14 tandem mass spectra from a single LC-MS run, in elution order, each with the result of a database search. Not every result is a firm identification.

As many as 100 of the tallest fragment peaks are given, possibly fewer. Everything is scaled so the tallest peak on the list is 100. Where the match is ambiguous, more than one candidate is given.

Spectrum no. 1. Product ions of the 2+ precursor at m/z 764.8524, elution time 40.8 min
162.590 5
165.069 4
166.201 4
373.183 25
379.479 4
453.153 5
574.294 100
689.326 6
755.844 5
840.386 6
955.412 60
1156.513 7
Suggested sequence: RTDAPSPDDPQSSR
Conf.: possible
Assignments: 574.294 -> y5+, 689.326 -> y6+, 1156.513 -> y11+, 373.183 -> b3+, 840.386 -> b8+, 955.412 -> b9+, 755.844 -> p-H2O++

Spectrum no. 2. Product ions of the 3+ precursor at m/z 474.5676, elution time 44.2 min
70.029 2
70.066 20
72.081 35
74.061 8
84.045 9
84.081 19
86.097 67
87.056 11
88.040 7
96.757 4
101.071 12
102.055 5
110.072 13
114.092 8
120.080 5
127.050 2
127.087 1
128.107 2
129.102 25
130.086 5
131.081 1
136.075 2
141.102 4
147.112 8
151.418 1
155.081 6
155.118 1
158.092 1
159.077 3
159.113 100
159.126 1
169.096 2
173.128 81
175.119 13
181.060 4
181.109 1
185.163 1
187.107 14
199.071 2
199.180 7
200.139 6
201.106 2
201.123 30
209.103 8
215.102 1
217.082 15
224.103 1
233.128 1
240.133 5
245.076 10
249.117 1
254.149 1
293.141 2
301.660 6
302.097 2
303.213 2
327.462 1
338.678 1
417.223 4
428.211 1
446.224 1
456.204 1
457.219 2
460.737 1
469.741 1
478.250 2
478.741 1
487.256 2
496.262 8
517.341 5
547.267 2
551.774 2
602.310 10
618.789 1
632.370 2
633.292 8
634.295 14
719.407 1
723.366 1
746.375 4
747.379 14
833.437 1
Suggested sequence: SVDEGTNSDTLKR
Conf.: confident
Modifications: none; Elemental formula: C56H96N18O25; Cleavages seen: 8 of 12
Assignments: 175.119 -> y1+, 303.213 -> y2+, 517.341 -> y4+, 632.370 -> y5+, 719.407 -> y6+, 833.437 -> y7+, 417.223 -> y7++, 496.262 -> y9++, 187.107 -> b2+, 158.092 -> y1-NH3+, 200.139 -> y3-NH3++, 487.256 -> y9-H2O++, 551.774 -> y10-H2O++, 169.096 -> b2-H2O+, 159.113 -> a2+, 302.097 -> int(DEG), 72.081 -> imm V, 74.061 -> imm T, 84.045 -> imm E-H2O, 84.081 -> imm K-NH3, 86.097 -> imm L/I, 87.056 -> imm N, 88.040 -> imm D, 102.055 -> imm E

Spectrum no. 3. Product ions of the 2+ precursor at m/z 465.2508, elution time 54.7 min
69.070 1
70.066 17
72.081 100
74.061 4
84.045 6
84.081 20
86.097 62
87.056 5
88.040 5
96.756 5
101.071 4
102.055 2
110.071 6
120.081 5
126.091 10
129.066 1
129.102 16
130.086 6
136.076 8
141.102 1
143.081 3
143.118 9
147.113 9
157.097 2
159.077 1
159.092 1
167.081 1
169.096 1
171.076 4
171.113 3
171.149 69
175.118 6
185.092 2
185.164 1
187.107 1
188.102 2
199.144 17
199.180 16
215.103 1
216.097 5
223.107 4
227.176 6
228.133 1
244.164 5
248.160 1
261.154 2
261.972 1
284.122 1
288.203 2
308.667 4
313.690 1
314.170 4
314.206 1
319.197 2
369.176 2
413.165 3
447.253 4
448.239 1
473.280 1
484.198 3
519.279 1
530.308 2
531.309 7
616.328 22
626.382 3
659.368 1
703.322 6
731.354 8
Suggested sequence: VVDPAEATK
Conf.: confident
Modifications: none; Elemental formula: C40H68N10O15; Cleavages seen: 7 of 8
Assignments: 147.113 -> y1+, 248.160 -> y2+, 319.197 -> y3+, 448.239 -> y4+, 519.279 -> y5+, 616.328 -> y6+, 308.667 -> y6++, 731.354 -> y7+, 199.144 -> b2+, 314.170 -> b3+, 129.102 -> y1-H2O+, 130.086 -> y1-NH3+, 171.149 -> a2+, 141.102 -> int(PA-CO), 169.096 -> int(PA), 187.107 -> int(VD-CO), 215.103 -> int(VD), 284.122 -> int(DPA), 369.176 -> int(PAEA), 413.165 -> int(DPAE), 70.066 -> imm P, 72.081 -> imm V, 74.061 -> imm T, 84.045 -> imm E-H2O, 84.081 -> imm K-NH3, 88.040 -> imm D, 102.055 -> imm E

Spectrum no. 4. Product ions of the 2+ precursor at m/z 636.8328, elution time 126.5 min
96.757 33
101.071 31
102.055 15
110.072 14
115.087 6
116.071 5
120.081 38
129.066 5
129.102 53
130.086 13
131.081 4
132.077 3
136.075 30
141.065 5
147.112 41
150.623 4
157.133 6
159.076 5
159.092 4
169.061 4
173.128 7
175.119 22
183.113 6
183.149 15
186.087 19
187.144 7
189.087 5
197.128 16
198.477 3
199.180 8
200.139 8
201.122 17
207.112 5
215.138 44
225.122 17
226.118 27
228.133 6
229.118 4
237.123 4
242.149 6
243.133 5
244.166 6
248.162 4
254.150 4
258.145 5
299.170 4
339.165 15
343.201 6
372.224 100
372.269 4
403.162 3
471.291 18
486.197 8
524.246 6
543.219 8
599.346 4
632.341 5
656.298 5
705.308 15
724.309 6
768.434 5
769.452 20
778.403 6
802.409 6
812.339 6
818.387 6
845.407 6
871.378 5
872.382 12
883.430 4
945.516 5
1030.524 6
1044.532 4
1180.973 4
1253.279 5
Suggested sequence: ELGGM[Oxidation]GLQVPQK
Conf.: confident
Modifications: oxidation on M5; Elemental formula: C54H93N15O18S; Cleavages seen: 6 of 11
Assignments: 147.112 -> y1+, 372.224 -> y3+, 471.291 -> y4+, 599.346 -> y5+, 769.452 -> y7+, 1030.524 -> y10+, 243.133 -> b2+, 129.102 -> y1-H2O+, 130.086 -> y1-NH3+, 258.145 -> y2-NH3+, 225.122 -> b2-H2O+, 339.165 -> b4-H2O+, 486.197 -> b5-H2O+, 543.219 -> b6-H2O+, 656.298 -> b7-H2O+, 883.430 -> b9-H2O+, 102.055 -> a1+, 215.138 -> a2+, 228.133 -> int(LGG), 299.170 -> int(GLQ), 101.071 -> imm Q

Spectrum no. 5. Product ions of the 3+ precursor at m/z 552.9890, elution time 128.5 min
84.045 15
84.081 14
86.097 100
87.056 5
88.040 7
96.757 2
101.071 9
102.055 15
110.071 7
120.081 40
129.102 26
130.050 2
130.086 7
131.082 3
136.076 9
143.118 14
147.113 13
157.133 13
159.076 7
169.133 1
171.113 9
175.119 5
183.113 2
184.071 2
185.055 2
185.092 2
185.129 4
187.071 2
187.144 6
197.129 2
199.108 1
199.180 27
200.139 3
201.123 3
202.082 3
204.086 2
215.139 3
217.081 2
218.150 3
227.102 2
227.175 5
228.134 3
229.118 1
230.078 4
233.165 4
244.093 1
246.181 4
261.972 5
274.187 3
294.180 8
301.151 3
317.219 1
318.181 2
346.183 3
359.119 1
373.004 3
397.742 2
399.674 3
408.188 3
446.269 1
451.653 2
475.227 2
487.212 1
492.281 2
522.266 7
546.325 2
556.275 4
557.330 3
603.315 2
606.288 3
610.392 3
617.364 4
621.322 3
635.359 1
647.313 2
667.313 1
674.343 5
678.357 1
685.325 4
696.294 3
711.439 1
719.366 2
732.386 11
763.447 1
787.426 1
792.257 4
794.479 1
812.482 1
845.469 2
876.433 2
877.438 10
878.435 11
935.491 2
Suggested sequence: VAKPTITTIDATQAVK
Conf.: confident
Modifications: none; Elemental formula: C73H129N19O24; Cleavages seen: 10 of 15
Assignments: 147.113 -> y1+, 246.181 -> y2+, 317.219 -> y3+, 546.325 -> y5+, 617.364 -> y6+, 732.386 -> y7+, 845.469 -> y8+, 171.113 -> b2+, 610.392 -> b6+, 711.439 -> b7+, 812.482 -> b8+, 129.102 -> y1-H2O+, 130.086 -> y1-NH3+, 794.479 -> b8-H2O+, 397.742 -> b8-H2O++, 143.118 -> a2+, 301.151 -> int(ATQ), 84.045 -> imm Q-NH3, 84.081 -> imm K-NH3, 86.097 -> imm L/I, 88.040 -> imm D, 101.071 -> imm Q

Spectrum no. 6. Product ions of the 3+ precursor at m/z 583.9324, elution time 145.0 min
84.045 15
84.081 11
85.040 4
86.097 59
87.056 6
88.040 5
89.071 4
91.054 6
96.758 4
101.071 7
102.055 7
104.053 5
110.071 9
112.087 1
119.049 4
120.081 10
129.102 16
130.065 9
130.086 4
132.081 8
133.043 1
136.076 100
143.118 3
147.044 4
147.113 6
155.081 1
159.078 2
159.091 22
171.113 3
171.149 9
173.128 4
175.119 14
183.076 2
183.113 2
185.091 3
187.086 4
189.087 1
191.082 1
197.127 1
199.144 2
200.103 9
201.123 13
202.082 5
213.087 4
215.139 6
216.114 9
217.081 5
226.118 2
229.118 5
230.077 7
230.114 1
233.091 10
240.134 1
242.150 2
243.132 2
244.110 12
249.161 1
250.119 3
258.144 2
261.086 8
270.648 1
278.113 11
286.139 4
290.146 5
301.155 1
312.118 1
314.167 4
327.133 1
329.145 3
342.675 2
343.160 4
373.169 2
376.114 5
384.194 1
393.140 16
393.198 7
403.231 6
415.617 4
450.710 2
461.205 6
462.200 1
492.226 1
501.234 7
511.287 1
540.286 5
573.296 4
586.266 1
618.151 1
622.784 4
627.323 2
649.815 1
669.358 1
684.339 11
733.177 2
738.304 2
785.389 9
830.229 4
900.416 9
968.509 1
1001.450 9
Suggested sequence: YNDLGWTDTGSHLDR
Conf.: confident
Modifications: none; Elemental formula: C75H108N22O27; Cleavages seen: 12 of 14
Assignments: 175.119 -> y1+, 290.146 -> y2+, 403.231 -> y3+, 540.286 -> y4+, 270.648 -> y4++, 627.323 -> y5+, 314.167 -> y5++, 684.339 -> y6+, 342.675 -> y6++, 785.389 -> y7+, 393.198 -> y7++, 900.416 -> y8+, 450.710 -> y8++, 501.234 -> y9++, 622.784 -> y11++, 278.113 -> b2+, 393.140 -> b3+, 384.194 -> y7-H2O++, 492.226 -> y9-H2O++, 261.086 -> b2-NH3+, 376.114 -> b3-NH3+, 250.119 -> a2+, 143.118 -> int(LG-CO), 159.078 -> int(TG), 171.113 -> int(LG), 189.087 -> int(TD-CO), 201.123 -> int(DL-CO), 202.082 -> int(ND-CO), 216.114 -> int(GW-CO), 217.081 -> int(TD), 229.118 -> int(DL), 230.077 -> int(ND), 244.110 -> int(GW), 286.139 -> int(DLG), 343.160 -> int(NDL), 86.097 -> imm L/I, 87.056 -> imm N, 88.040 -> imm D, 110.071 -> imm H, 112.087 -> imm R-NH3, 136.076 -> imm Y, 159.091 -> imm W

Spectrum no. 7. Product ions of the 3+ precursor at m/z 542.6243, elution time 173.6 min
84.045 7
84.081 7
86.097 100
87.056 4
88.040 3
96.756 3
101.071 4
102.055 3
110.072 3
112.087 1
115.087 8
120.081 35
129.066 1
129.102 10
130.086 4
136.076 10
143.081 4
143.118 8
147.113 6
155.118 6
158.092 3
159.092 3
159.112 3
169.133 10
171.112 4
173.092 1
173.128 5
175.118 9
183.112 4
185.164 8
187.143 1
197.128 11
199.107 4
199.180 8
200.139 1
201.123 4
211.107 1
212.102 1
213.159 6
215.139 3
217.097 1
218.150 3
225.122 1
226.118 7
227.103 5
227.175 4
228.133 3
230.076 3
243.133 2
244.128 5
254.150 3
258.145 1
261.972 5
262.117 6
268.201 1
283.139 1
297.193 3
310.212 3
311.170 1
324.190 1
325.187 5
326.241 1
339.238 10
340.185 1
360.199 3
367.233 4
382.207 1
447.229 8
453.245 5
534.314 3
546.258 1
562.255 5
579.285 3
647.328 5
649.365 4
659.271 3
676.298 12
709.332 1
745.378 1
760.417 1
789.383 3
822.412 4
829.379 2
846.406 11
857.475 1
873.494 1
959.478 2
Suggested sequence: AATVGAPVIGLNDSGGAR
Conf.: confident
Modifications: none; Elemental formula: C68H116N22O24; Cleavages seen: 10 of 17
Assignments: 175.118 -> y1+, 360.199 -> y4+, 447.229 -> y5+, 562.255 -> y6+, 676.298 -> y7+, 789.383 -> y8+, 846.406 -> y9+, 959.478 -> y10+, 143.081 -> b2+, 244.128 -> b3+, 158.092 -> y1-NH3+, 659.271 -> y7-NH3+, 829.379 -> y9-NH3+, 226.118 -> b3-H2O+, 325.187 -> b4-H2O+, 382.207 -> b5-H2O+, 453.245 -> b6-H2O+, 649.365 -> b8-H2O+, 115.087 -> a2+, 101.071 -> int(GA-CO), 129.066 -> int(GA), 143.118 -> int(IG-CO), 169.133 -> int(PV-CO), 171.112 -> int(IG), 173.092 -> int(AT), 173.128 -> int(TV-CO), 183.112 -> int(TV-H2O), 185.164 -> int(VI-CO), 197.128 -> int(PV), 200.139 -> int(LN-CO), 201.123 -> int(TV), 213.159 -> int(VI), 228.133 -> int(LN), 230.076 -> int(ND), 258.145 -> int(TVG), 310.212 -> int(PVI), 367.233 -> int(PVIG), 86.097 -> imm L/I, 87.056 -> imm N, 88.040 -> imm D, 112.087 -> imm R-NH3

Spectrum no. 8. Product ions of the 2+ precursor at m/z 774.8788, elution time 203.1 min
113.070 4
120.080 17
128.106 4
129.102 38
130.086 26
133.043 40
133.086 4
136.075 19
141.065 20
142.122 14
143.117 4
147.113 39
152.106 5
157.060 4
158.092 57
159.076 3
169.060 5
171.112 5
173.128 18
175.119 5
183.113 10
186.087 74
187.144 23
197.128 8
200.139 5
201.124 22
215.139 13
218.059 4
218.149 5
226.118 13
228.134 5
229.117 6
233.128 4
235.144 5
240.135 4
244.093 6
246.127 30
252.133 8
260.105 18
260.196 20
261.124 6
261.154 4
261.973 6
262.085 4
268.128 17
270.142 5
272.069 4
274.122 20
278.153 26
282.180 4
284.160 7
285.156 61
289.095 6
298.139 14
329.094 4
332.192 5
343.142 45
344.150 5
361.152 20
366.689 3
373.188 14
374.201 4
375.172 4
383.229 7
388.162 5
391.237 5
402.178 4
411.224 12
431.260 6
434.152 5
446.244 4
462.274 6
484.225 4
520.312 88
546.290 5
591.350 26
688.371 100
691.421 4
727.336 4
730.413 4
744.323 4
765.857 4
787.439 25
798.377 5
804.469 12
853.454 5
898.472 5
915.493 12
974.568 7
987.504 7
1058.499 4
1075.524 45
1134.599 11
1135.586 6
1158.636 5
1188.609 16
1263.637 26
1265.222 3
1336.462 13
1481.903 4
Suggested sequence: VTC[Carbamidomethyl]LC[Carbamidomethyl]QVPEAIMK
Conf.: probable
Modifications: carbamidomethylation on C3 and carbamidomethylation on C5; Elemental formula: C65H113N17O20S3; Cleavages seen: 10 of 12
Assignments: 147.113 -> y1+, 278.153 -> y2+, 391.237 -> y3+, 462.274 -> y4+, 688.371 -> y6+, 787.439 -> y7+, 915.493 -> y8+, 1075.524 -> y9+, 1188.609 -> y10+, 201.124 -> b2+, 361.152 -> b3+, 129.102 -> y1-H2O+, 130.086 -> y1-NH3+, 261.124 -> y2-NH3+, 898.472 -> y8-NH3+, 1058.499 -> y9-NH3+, 183.113 -> b2-H2O+, 343.142 -> b3-H2O+, 744.323 -> b6-H2O+, 173.128 -> a2+, 298.139 -> int(PEA), 375.172 -> int(TC[Carbamidomethyl]L), 388.162 -> int(C[Carbamidomethyl]QV), 402.178 -> int(LC[Carbamidomethyl]Q), 411.224 -> int(PEAI), 434.152 -> int(C[Carbamidomethyl]LC[Carbamidomethyl]), 133.043 -> imm C(cam)
Another precursor seems to contribute: NAVEC[Carbamidomethyl]GLNVAPYIK (2+), giving 186.087 -> b2+, 260.196 -> y2+, 285.156 -> b3+, 520.312 -> y4+, 591.350 -> y5+, 974.568 -> y9+, 1134.599 -> y10+, 1263.637 -> y11+

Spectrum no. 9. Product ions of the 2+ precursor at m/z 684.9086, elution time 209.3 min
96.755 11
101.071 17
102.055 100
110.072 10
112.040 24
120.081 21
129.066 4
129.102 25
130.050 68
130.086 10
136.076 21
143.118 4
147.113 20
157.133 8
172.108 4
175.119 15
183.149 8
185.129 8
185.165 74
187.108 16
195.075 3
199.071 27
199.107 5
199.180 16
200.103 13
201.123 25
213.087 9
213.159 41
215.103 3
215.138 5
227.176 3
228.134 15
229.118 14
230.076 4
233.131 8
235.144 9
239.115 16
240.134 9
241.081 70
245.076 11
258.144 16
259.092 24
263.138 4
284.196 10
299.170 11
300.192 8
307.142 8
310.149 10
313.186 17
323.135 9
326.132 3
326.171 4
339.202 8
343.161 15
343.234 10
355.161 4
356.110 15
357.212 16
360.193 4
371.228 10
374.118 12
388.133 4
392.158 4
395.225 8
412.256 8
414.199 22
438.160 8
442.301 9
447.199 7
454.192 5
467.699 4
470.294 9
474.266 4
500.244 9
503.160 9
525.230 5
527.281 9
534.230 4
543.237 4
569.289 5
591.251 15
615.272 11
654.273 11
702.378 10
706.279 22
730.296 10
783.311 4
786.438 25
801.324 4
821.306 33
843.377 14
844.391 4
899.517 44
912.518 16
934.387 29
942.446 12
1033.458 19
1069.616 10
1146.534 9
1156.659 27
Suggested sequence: VLSGIITPEQIAK
Conf.: confident
Modifications: none; Elemental formula: C62H109N15O19; Cleavages seen: 6 of 12
Assignments: 147.113 -> y1+, 786.438 -> y7+, 899.517 -> y8+, 1069.616 -> y10+, 1156.659 -> y11+, 213.159 -> b2+, 300.192 -> b3+, 357.212 -> b4+, 470.294 -> b5+, 129.102 -> y1-H2O+, 130.086 -> y1-NH3+, 201.123 -> y2-NH3+, 339.202 -> b4-H2O+, 185.165 -> a2+, 442.301 -> a5+, 240.134 -> int(LSG-H2O), 258.144 -> int(LSG), 284.196 -> int(GII), 313.186 -> int(QIA), 355.161 -> int(PEQ), 371.228 -> int(LSGI), 101.071 -> imm Q, 102.055 -> imm E

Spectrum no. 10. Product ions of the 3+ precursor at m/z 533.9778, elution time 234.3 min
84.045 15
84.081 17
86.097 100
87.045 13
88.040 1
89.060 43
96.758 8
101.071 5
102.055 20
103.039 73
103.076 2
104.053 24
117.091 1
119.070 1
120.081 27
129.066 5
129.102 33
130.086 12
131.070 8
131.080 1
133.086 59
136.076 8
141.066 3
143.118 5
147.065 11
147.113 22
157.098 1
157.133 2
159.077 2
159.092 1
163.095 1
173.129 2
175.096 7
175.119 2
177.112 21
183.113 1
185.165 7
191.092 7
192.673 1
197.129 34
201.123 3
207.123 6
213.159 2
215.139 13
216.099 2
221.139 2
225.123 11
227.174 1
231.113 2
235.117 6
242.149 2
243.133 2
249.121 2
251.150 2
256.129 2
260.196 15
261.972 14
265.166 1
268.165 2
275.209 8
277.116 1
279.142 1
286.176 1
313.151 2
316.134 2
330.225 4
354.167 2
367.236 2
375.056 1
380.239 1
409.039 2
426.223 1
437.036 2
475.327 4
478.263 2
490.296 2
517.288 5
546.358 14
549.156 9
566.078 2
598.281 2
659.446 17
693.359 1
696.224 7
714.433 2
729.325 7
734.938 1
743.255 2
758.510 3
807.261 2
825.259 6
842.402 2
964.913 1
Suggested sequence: MPSAGIGDLVLATVKK
Conf.: confident
Modifications: none; Elemental formula: C71H126N18O21S; Cleavages seen: 9 of 15
Assignments: 147.113 -> y1+, 275.209 -> y2+, 475.327 -> y4+, 546.358 -> y5+, 659.446 -> y6+, 330.225 -> y6++, 758.510 -> y7+, 734.938 -> y15++, 490.296 -> y15+++, 316.134 -> b3+, 729.325 -> b8+, 842.402 -> b9+, 129.102 -> y1-H2O+, 130.086 -> y1-NH3+, 265.166 -> y5-NH3++, 216.099 -> int(SAG), 242.149 -> int(AGI), 256.129 -> int(PSA), 268.165 -> int(LAT-H2O), 286.176 -> int(LAT), 313.151 -> int(PSAG), 84.081 -> imm K-NH3, 86.097 -> imm L/I, 88.040 -> imm D, 104.053 -> imm M

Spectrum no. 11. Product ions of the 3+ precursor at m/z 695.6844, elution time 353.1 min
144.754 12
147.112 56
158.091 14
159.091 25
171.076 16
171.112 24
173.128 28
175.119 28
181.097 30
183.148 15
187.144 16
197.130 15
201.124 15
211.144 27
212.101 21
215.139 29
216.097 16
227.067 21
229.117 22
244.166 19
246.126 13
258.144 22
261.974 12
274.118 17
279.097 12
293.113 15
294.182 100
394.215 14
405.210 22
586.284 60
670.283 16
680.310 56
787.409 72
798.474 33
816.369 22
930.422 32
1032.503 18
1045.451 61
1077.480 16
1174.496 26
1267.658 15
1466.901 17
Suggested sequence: KSPITITGLEDNTEYEFK
Conf.: probable
Modifications: none; Elemental formula: C93H145N21O33; Cleavages seen: 8 of 17
Assignments: 147.112 -> y1+, 294.182 -> y2+, 586.284 -> y4+, 816.369 -> y6+, 930.422 -> y7+, 1045.451 -> y8+, 1174.496 -> y9+, 798.474 -> b8+, 405.210 -> y3-H2O+

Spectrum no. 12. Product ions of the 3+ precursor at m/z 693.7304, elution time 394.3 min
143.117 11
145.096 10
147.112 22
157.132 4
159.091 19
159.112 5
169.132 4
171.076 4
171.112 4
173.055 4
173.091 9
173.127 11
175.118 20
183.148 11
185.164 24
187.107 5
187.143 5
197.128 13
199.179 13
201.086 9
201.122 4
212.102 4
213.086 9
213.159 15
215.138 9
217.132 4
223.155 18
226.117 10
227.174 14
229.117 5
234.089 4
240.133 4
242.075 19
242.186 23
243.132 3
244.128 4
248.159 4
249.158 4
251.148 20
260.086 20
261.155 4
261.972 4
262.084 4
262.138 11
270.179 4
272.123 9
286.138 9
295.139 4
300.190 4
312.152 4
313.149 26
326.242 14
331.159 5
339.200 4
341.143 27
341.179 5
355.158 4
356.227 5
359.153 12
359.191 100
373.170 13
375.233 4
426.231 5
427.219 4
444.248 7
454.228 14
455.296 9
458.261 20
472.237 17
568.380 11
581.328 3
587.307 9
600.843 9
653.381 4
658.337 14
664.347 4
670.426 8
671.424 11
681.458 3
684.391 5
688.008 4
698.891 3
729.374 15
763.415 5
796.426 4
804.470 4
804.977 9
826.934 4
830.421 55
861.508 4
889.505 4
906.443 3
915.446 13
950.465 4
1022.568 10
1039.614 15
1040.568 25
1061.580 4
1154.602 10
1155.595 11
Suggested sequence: GDSVILVLKNPLTAAEVPDK
Conf.: confident
Modifications: none; Elemental formula: C93H159N23O30; Cleavages seen: 15 of 19
Assignments: 147.112 -> y1+, 262.138 -> y2+, 359.191 -> y3+, 458.261 -> y4+, 587.307 -> y5+, 658.337 -> y6+, 729.374 -> y7+, 830.421 -> y8+, 1040.568 -> y10+, 1154.602 -> y11+, 804.470 -> y15++, 173.055 -> b2+, 260.086 -> b3+, 359.153 -> b4+, 472.237 -> b5+, 684.391 -> b7+, 1039.614 -> b10+, 244.128 -> y2-H2O+, 341.179 -> y3-H2O+, 242.075 -> b3-H2O+, 341.143 -> b4-H2O+, 454.228 -> b5-H2O+, 331.159 -> a4+, 145.096 -> int(TA-CO), 159.112 -> int(SV-CO), 169.132 -> int(VP-CO), 173.091 -> int(TA), 185.164 -> int(VI-CO), 187.107 -> int(SV), 187.143 -> int(LT-CO), 197.128 -> int(VP), 199.179 -> int(IL-CO), 201.086 -> int(AE), 201.122 -> int(EV-CO), 212.102 -> int(NP), 213.086 -> int(PD), 213.159 -> int(VI), 215.138 -> int(LT), 227.174 -> int(IL), 229.117 -> int(EV), 242.186 -> int(LK), 272.123 -> int(AAE), 300.190 -> int(SVI), 312.152 -> int(VPD), 326.242 -> int(VIL), 356.227 -> int(LKN), 373.170 -> int(TAAE), 426.231 -> int(NPLT), 455.296 -> int(VLKN), 1155.595 -> y11+ M+1

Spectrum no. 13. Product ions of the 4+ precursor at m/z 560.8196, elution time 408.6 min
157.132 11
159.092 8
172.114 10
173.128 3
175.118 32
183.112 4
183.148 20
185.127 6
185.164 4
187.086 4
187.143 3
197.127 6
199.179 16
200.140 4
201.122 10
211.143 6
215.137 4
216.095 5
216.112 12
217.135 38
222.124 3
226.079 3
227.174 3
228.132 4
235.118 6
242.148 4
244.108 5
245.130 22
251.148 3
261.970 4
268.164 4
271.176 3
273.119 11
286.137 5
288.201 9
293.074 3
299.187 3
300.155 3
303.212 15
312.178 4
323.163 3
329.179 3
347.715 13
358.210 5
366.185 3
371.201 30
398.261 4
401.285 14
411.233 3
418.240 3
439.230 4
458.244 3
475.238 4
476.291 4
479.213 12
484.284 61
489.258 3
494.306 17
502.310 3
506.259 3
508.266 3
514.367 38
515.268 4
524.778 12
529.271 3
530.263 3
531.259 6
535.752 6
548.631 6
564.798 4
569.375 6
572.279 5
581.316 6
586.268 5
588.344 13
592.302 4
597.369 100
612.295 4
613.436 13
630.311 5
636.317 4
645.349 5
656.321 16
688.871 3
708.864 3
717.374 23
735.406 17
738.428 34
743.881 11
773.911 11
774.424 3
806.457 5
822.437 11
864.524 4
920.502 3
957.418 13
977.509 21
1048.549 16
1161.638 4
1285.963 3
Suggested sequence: RVDILPLGSGALAGNAFGIDRK
Conf.: confident
Modifications: none; Elemental formula: C99H166N30O29; Cleavages seen: 16 of 21
Assignments: 303.212 -> y2+, 418.240 -> y3+, 588.344 -> y5+, 735.406 -> y6+, 806.457 -> y7+, 920.502 -> y8+, 977.509 -> y9+, 489.258 -> y9++, 1048.549 -> y10+, 524.778 -> y10++, 1161.638 -> y11+, 581.316 -> y11++, 645.349 -> y13++, 688.871 -> y14++, 717.374 -> y15++, 773.911 -> y16++, 822.437 -> y17++, 548.631 -> y17+++, 371.201 -> b3+, 484.284 -> b4+, 597.369 -> b5+, 299.187 -> b5++, 347.715 -> b6++, 864.524 -> b8+, 708.864 -> y15-NH3++, 569.375 -> a5+, 157.132 -> int(AL-CO), 183.148 -> int(LP-CO), 185.127 -> int(AL), 199.179 -> int(IL-CO), 211.143 -> int(LP), 216.095 -> int(SGA), 227.174 -> int(IL), 242.148 -> int(GAL), 268.164 -> int(PLG), 273.119 -> int(GSGA), 286.137 -> int(GID), 329.179 -> int(SGAL)

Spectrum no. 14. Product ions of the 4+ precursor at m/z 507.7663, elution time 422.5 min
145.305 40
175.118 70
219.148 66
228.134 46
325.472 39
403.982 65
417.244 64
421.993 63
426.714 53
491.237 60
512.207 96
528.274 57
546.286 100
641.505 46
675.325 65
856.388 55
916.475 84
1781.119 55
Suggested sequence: SHESAIQVFLGALEEIER
Conf.: probable
Modifications: none; Elemental formula: C89H142N24O30; Cleavages seen: 7 of 17
Assignments: 175.118 -> y1+, 417.244 -> y3+, 546.286 -> y4+, 675.325 -> y5+, 916.475 -> y8+, 512.207 -> b5+, 426.714 -> b8++, 528.274 -> y4-H2O+, 491.237 -> b9-H2O++, 228.134 -> int(QV)

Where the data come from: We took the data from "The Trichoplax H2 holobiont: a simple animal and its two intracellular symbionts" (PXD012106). The sample analysed here came from Trichoplax sp. H2. FASP digestion of pooled Trichoplax (10 or 30 animals), 0.8-3 ug peptide, nanoLC 75 cm C18 column with 460 min gradient, Q Exactive Plus. Sample conditions: material: whole animals. For digestion, trypsin was used. The data were collected using HCD fragmentation.